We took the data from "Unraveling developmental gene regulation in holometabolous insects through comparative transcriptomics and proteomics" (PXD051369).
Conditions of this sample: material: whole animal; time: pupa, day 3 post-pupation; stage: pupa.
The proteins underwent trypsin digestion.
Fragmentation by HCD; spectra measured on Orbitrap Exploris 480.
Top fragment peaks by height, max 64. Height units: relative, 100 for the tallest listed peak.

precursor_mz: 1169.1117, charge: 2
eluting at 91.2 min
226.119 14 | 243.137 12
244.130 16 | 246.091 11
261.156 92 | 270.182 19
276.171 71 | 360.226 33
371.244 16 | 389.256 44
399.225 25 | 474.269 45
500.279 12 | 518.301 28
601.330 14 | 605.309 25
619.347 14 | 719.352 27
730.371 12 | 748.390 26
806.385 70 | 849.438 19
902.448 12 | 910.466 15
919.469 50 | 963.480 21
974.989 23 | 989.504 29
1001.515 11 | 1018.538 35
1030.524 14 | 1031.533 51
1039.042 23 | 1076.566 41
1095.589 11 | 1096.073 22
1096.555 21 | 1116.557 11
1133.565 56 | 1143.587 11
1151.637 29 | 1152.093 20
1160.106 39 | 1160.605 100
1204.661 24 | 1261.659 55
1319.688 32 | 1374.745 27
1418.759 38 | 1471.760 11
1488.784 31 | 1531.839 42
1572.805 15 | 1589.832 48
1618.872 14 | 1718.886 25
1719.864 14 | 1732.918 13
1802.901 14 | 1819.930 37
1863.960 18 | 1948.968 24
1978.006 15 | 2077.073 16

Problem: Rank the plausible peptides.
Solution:
1. FKIETETNLKDVLSNMNVNK, 0.99

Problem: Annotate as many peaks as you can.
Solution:
244.130  y2-NH3
246.091  int. NM
261.156  y2
276.171  b2
360.226  y3
371.244  b3-H2O
389.256  b3
474.269  y4
518.301  b4
601.330  b5-H2O
605.309  y5
619.347  b5
719.352  y6
748.390  b6
806.385  y7
849.438  b7
902.448  y8-NH3
910.466  y16(2+)
919.469  y8
963.480  b8
974.989  y17(2+)
989.504  b17(2+)
1001.515  y9-NH3
1018.538  y9
1030.524  b18-NH3(2+)
1031.533  y18(2+)
1039.042  b18(2+)
1076.566  b9
1095.589  y19(2+)
1133.565  y10
1160.106  precursor-H2O(2+)
1160.605  precursor-NH3(2+)
1204.661  b10
1261.659  y11
1319.688  b11
1374.745  y12
1418.759  b12
1471.760  y13-NH3
1488.784  y13
1531.839  b13
1572.805  y14-NH3
1589.832  y14
1618.872  b14
1718.886  y15
1732.918  b15
1802.901  y16-NH3
1819.930  y16
1863.960  b16
1948.968  y17
1978.006  b17
2077.073  b18